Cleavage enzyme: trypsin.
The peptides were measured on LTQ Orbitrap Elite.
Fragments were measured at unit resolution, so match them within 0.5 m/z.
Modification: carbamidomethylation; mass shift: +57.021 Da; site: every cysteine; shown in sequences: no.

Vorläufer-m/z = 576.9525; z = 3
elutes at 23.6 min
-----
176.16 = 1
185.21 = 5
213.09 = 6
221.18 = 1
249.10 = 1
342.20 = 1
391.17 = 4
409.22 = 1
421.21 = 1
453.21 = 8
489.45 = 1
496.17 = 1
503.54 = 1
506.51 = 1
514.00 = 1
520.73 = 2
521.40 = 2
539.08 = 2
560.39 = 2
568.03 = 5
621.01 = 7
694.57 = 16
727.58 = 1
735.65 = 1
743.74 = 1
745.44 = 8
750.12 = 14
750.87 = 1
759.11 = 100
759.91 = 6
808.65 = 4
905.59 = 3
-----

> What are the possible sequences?
LVEFAEEHAQGEEIK
ID confidence: near certain

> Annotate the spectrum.
185.21 [a2+], 213.09 [b2+], 621.01 [y11++], 694.57 [y12++], 750.12 [y13-H2O++], 759.11 [y13++], 808.65 [y14++]

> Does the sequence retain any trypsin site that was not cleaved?
None.